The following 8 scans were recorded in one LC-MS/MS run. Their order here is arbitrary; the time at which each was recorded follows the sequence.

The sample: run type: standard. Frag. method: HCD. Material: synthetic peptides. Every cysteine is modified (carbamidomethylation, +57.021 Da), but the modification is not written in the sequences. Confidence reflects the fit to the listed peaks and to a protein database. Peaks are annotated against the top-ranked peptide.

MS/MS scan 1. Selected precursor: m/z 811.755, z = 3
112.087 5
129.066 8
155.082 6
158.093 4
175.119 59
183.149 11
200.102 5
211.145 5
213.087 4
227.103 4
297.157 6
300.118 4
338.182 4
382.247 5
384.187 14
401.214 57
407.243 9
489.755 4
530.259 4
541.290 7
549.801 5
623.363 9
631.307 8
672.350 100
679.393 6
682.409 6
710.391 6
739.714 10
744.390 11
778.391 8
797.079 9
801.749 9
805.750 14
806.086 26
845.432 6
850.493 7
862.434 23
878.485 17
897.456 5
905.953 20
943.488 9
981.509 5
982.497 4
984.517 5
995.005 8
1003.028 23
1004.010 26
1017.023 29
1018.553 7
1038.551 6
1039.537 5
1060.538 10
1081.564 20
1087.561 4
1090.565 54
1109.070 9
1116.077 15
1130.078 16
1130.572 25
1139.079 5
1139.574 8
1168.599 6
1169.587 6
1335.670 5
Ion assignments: 175.119 [y1] | 401.214 [y3] | 530.259 [y4] | 631.307 [y5] | 744.390 [y6] | 549.801 [y9^2+] | 672.350 [y12^2+] | 778.391 [y14^2+] | 862.434 [y16^2+] | 905.953 [y17^2+] | 129.066 [b2] | 200.102 [b3] | 297.157 [b4] | 623.363 [b7] | 710.391 [b8] | 878.485 [b10] | 1090.565 [b12] | 1335.670 [b15] | 845.432 [b18^2+] | 1017.023 [b21^2+] | 1130.078 [b23^2+] | 158.093 [y1-NH3] | 384.187 [y3-NH3] | 984.517 [y8-NH3] | 1081.564 [y9-NH3] | 541.290 [y9-NH3^2+] | 1168.599 [y10-NH3] | 1004.010 [y19-NH3^2+] | 1060.538 [y20-NH3^2+] | 1109.070 [y21-NH3^2+] | 943.488 [b20-H2O^2+] | 850.493 [a10] | 805.750 [precursor-H2O^3+] | 806.086 [precursor-NH3^3+] | 183.149 [int(PL-CO)] | 211.145 [int(PL)] | 213.087 [int(PD)] | 227.103 [int(EP)] | 300.118 [int(PDS)] | 112.087 [imm(R-NH3)] | 1130.572 [b23^2+ isotope]
Leading candidate: AGAPLGRSPAPDSASPTRLTEPER
Probability correct: 99%
Elution time: 26.2 minutes

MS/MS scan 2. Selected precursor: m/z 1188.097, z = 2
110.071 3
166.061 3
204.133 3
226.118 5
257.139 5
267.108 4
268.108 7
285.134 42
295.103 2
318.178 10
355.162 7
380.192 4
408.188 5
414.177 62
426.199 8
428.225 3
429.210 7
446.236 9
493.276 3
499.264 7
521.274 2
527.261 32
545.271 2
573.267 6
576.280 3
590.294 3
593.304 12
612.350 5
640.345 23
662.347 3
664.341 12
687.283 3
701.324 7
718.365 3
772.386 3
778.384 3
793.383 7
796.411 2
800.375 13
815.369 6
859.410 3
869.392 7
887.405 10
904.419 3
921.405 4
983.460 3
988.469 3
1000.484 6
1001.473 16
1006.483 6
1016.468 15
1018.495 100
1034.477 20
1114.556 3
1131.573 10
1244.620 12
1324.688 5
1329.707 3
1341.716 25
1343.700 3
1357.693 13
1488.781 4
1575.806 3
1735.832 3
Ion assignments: 204.133 [y2] | 318.178 [y3] | 446.236 [y4] | 593.304 [y5] | 664.341 [y6] | 793.383 [y7] | 1018.495 [y9] | 1131.573 [y10] | 1341.716 [y12] | 1488.781 [y13] | 1575.806 [y14] | 1735.832 [y15] | 1114.556 [y19^2+] | 285.134 [b2] | 414.177 [b3] | 527.261 [b4] | 640.345 [b5] | 800.375 [b6] | 887.405 [b7] | 1034.477 [b8] | 1244.620 [b10] | 1357.693 [b11] | 428.225 [y4-H2O] | 429.210 [y4-NH3] | 576.280 [y5-NH3] | 904.419 [y8-NH3] | 1000.484 [y9-H2O] | 1001.473 [y9-NH3] | 1324.688 [y12-NH3] | 869.392 [b7-H2O] | 1016.468 [b8-H2O] | 257.139 [a2] | 499.264 [a4] | 612.350 [a5] | 772.386 [a6] | 859.410 [a7] | 1006.483 [a8] | 1329.707 [a11] | 226.118 [int(PQ)] | 267.108 [int(HE)] | 355.162 [int(PQE)] | 380.192 [int(HEI)] | 426.199 [int(PQEA)] | 493.276 [int(HEIL)] | 573.267 [int(PQEAF)] | 701.324 [int(PQEAFQ)] | 110.071 [imm(H)]
Leading candidate: FHEILCSFPLIPQEAFQNGK
Probability correct: 99%
Elution time: 50.6 minutes

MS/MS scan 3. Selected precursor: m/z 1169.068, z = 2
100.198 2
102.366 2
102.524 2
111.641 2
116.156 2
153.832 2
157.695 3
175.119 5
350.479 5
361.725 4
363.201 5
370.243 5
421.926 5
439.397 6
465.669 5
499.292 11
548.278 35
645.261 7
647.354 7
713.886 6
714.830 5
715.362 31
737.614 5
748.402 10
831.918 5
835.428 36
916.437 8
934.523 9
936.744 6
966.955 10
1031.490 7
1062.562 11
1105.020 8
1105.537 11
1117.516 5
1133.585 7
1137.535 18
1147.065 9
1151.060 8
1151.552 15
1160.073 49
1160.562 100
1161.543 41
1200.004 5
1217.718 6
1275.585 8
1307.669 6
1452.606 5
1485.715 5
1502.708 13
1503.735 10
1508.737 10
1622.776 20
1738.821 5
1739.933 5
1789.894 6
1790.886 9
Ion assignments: 175.119 [y1] | 363.201 [y3] | 548.278 [y5] | 647.354 [y6] | 748.402 [y7] | 835.428 [y8] | 1062.562 [y10] | 1133.585 [y11] | 1307.669 [y13] | 1508.737 [y15] | 1622.776 [y16] | 1105.020 [y22^2+] | 370.243 [b4] | 499.292 [b5] | 715.362 [b7] | 916.437 [b9] | 1117.516 [b11] | 1275.585 [b13] | 1502.708 [b15] | 1160.073 [precursor-H2O^2+] | 1160.562 [precursor-NH3^2+]
Leading candidate: KGALETDNSNSSAQVSTVGQTSR
Probability correct: 99%
Elution time: 20.7 minutes

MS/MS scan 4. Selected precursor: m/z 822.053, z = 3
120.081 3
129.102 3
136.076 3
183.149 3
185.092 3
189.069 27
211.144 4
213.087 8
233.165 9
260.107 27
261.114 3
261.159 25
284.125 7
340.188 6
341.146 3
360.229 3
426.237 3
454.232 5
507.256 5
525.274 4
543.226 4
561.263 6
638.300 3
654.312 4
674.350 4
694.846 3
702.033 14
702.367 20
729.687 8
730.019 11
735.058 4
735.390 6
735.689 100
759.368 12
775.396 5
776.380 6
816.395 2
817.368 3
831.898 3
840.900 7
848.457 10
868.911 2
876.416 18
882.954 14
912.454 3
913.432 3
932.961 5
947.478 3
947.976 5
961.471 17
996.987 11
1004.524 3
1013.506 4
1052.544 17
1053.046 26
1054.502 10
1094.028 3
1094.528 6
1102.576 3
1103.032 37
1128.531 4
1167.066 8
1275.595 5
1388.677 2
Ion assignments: 261.159 [y2] | 561.263 [y5] | 674.350 [y6] | 775.396 [y7] | 912.454 [y8] | 1013.506 [y9] | 507.256 [y9^2+] | 1128.531 [y10] | 1275.595 [y11] | 638.300 [y11^2+] | 1388.677 [y12] | 694.846 [y12^2+] | 776.380 [y13^2+] | 840.900 [y14^2+] | 876.416 [y15^2+] | 932.961 [y16^2+] | 961.471 [y17^2+] | 996.987 [y18^2+] | 1054.502 [y19^2+] | 1103.032 [y20^2+] | 735.689 [y20^3+] | 759.368 [y21^3+] | 1167.066 [y22^2+] | 189.069 [b2] | 260.107 [b3] | 543.226 [b6] | 129.102 [y1-H2O] | 831.898 [y14-H2O^2+] | 1094.028 [y20-H2O^2+] | 1094.528 [y20-NH3^2+] | 185.092 [int(PD-CO)] | 213.087 [int(PD)] | 284.125 [int(APD)] | 341.146 [int(GAPD)] | 454.232 [int(PDAGL)] | 120.081 [imm(F)] | 136.076 [imm(Y)]
Leading candidate: MGAPDAGLAEYLFDTHTLGNENK
Probability correct: 99%
Elution time: 48.6 minutes

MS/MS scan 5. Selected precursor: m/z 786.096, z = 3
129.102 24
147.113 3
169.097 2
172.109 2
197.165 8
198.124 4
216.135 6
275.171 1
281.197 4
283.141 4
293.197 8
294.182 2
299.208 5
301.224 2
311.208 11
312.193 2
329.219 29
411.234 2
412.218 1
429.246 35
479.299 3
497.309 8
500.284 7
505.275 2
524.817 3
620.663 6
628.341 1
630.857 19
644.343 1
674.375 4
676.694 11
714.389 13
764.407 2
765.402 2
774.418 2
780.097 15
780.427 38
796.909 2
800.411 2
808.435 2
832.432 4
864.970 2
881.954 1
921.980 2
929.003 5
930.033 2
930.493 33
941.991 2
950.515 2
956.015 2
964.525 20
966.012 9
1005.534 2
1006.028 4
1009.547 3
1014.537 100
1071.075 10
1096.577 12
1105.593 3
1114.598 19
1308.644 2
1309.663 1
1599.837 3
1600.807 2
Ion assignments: 147.113 [y1] | 275.171 [y2] | 429.246 [y4] | 500.284 [y5] | 628.341 [y6] | 1009.547 [y11] | 505.275 [y11^2+] | 1096.577 [y12] | 1308.644 [y14] | 796.909 [y16^2+] | 832.432 [y17^2+] | 881.954 [y18^2+] | 930.493 [y19^2+] | 966.012 [y20^2+] | 1014.537 [y21^2+] | 676.694 [y21^3+] | 1071.075 [y22^2+] | 1114.598 [y23^2+] | 216.135 [b2] | 329.219 [b3] | 497.309 [b5] | 524.817 [b10^2+] | 630.857 [b12^2+] | 674.375 [b13^2+] | 808.435 [b17^2+] | 864.970 [b18^2+] | 929.003 [b19^2+] | 964.525 [b20^2+] | 1105.593 [b23^2+] | 129.102 [y1-H2O] | 411.234 [y4-H2O] | 412.218 [y4-NH3] | 921.980 [y19-NH3^2+] | 1005.534 [y21-H2O^2+] | 1006.028 [y21-NH3^2+] | 198.124 [b2-H2O] | 311.208 [b3-H2O] | 312.193 [b3-NH3] | 479.299 [b5-H2O] | 714.389 [b14-NH3^2+] | 956.015 [b20-NH3^2+] | 301.224 [a3] | 780.097 [precursor-H2O^3+] | 780.427 [precursor-NH3^3+] | 169.097 [int(PA)] | 283.141 [int(PGQ)]
Leading candidate: KSLPAPVAQRPDSPGGGLQAPGQK
Probability correct: 99%
Elution time: 25.0 minutes

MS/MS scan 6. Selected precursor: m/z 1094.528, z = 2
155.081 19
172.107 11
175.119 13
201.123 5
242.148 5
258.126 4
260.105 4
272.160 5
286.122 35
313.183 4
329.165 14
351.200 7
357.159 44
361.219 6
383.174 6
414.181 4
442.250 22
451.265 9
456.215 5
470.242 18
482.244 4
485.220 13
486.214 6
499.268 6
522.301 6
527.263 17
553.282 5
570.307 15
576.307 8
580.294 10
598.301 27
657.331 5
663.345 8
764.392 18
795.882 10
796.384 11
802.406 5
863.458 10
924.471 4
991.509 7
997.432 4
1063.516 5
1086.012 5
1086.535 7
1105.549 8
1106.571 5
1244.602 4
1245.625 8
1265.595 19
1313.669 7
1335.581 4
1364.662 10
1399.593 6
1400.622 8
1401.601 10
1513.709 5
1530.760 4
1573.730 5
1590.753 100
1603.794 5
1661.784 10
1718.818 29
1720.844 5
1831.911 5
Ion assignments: 175.119 [y1] | 361.219 [y3] | 576.307 [y5] | 663.345 [y6] | 764.392 [y7] | 863.458 [y8] | 991.509 [y9] | 1105.549 [y10] | 553.282 [y10^2+] | 1265.595 [y11] | 1364.662 [y12] | 1590.753 [y14] | 795.882 [y14^2+] | 1661.784 [y15] | 1718.818 [y16] | 1831.911 [y17] | 155.081 [b2] | 286.122 [b3] | 357.159 [b4] | 470.242 [b5] | 527.263 [b6] | 598.301 [b7] | 1573.730 [y14-NH3] | 580.294 [b7-H2O] | 258.126 [a3] | 329.165 [a4] | 442.250 [a5] | 499.268 [a6] | 570.307 [a7] | 1086.012 [precursor-NH3^2+] | 201.123 [int(VT)] | 242.148 [int(ALG)] | 260.105 [int(VC)] | 796.384 [y14^2+ isotope]
Leading candidate: PGMALGAPEVCNQVTSSQSVR
Probability correct: 99%
Elution time: 34.8 minutes

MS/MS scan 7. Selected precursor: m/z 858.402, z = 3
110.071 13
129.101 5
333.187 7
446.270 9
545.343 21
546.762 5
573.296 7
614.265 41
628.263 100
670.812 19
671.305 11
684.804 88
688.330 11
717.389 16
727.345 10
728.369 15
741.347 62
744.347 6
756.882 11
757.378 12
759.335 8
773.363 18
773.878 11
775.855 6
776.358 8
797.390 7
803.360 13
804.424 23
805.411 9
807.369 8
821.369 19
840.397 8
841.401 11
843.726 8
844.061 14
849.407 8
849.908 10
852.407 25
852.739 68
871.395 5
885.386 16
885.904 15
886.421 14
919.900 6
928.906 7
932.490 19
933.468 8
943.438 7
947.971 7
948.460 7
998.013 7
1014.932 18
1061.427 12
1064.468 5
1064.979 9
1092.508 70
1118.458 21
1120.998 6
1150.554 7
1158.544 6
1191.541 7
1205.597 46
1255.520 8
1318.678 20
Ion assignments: 333.187 [y3] | 446.270 [y4] | 545.343 [y5] | 717.389 [y7] | 804.424 [y8] | 932.490 [y9] | 1092.508 [y10] | 546.762 [y10^2+] | 1205.597 [y11] | 1318.678 [y12] | 728.369 [y13^2+] | 756.882 [y14^2+] | 943.438 [y17^2+] | 573.296 [b5] | 688.330 [b6] | 803.360 [b7] | 1061.427 [b9] | 1118.458 [b10] | 1255.520 [b11] | 628.263 [b11^2+] | 684.804 [b12^2+] | 741.347 [b13^2+] | 821.369 [b14^2+] | 885.386 [b15^2+] | 928.906 [b16^2+] | 1014.932 [b18^2+] | 1064.468 [b19^2+] | 1120.998 [b20^2+] | 671.305 [b6-NH3] | 919.900 [b16-H2O^2+] | 1191.541 [b22-NH3^2+] | 852.407 [precursor-H2O^3+] | 852.739 [precursor-NH3^3+] | 110.071 [imm(H)] | 757.378 [y14^2+ isotope] | 1064.979 [b19^2+ isotope]
Leading candidate: TRSVEDDEEGHLICQSGDVLSAR
Probability correct: 99%
Elution time: 32.4 minutes

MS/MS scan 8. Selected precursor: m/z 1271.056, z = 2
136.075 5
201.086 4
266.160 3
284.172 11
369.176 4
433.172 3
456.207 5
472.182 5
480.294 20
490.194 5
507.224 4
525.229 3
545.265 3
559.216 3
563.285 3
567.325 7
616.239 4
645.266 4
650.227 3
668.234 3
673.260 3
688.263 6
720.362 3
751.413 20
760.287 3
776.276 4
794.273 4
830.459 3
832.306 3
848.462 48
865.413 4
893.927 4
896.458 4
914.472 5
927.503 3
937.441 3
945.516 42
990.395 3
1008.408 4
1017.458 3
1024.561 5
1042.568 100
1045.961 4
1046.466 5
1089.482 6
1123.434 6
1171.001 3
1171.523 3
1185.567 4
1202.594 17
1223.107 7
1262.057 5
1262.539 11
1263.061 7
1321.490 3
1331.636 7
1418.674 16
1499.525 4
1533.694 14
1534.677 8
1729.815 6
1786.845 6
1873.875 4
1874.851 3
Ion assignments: 284.172 [y2] | 480.294 [y4] | 567.325 [y5] | 751.413 [y7] | 848.462 [y8] | 945.516 [y9] | 1042.568 [y10] | 1202.594 [y11] | 1331.636 [y12] | 1418.674 [y13] | 1533.694 [y14] | 1729.815 [y16] | 865.413 [y16^2+] | 1786.845 [y17] | 893.927 [y17^2+] | 1873.875 [y18] | 937.441 [y18^2+] | 1017.458 [y19^2+] | 1045.961 [y20^2+] | 1089.482 [y21^2+] | 1171.001 [y22^2+] | 201.086 [b2] | 668.234 [b6] | 1008.408 [b10] | 1123.434 [b11] | 1499.525 [b14] | 266.160 [y2-H2O] | 830.459 [y8-H2O] | 927.503 [y9-H2O] | 1024.561 [y10-H2O] | 1185.567 [y11-NH3] | 433.172 [b4-H2O] | 490.194 [b5-H2O] | 650.227 [b6-H2O] | 794.273 [b8-H2O] | 990.395 [b10-H2O] | 1321.490 [b13-H2O] | 1262.057 [precursor-H2O^2+] | 1262.539 [precursor-NH3^2+] | 369.176 [int(GPVD)] | 563.285 [int(PPPPSS)] | 688.263 [int(PVDSEC)] | 136.075 [imm(Y)] | 1046.466 [y20^2+ isotope]
Leading candidate: EAYSGCSGPVDSECPPPPSSPVHK
Probability correct: 99%
Elution time: 24.2 minutes